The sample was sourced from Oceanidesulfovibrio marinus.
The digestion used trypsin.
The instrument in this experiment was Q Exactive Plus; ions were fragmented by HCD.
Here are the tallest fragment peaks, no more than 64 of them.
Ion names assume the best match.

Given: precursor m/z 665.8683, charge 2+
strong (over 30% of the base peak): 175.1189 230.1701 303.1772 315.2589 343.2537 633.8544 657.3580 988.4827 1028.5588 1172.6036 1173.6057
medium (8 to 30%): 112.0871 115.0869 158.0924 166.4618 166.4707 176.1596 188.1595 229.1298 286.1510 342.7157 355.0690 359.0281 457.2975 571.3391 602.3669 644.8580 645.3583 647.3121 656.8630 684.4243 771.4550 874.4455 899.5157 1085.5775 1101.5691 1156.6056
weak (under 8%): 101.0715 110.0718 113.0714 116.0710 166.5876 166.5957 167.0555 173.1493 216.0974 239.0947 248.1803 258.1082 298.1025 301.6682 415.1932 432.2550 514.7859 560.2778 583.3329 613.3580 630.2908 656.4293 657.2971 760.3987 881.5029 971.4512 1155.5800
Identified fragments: 175.1189 [y1 +R]; 303.1772 [y3 +GA]; 560.2778 [y5 +QE]; 647.3121 [y6 +S]; 760.3987 [y7 +L]; 874.4455 [y8 +N]; 988.4827 [y9 +N]; 343.2537 [b1 +[+229.1629]-I]; 457.2975 [b2 +N]; 571.3391 [b3 +N]; 684.4243 [b4 +L]; 771.4550 [b5 +S]; 899.5157 [b6 +Q]; 1028.5588 [b7 +E]; 1085.5775 [b8 +G]; 1156.6056 [b9 +A]; 158.0924 [y1-17]; 229.1298 [y2-17]; 286.1510 [y3-17]; 415.1932 [y4-17]; 630.2908 [y6-17]; 971.4512 [y9-17]; 881.5029 [b6-18]; 315.2589 [a1]; 656.4293 [a4]; 656.8630 [parent-18^2]; 657.3580 [parent-17^2]; 216.0974 [int. SQ]; 258.1082 [int. QE]; 101.0715 [Q immonium]; 112.0871 [R-17 immonium]; 230.1701 [intact tag]
Leading candidate: [+229.1629]-INNLSQEGAR - 99%
Mods: a TMT 6/10/11-plex tag on the N-terminus
Mass error: +1.3 ppm
Matched intensity: 66%
Bond coverage: 9 of 9
Species: Oceanidesulfovibrio marinus
Residues whose order the peaks leave open: none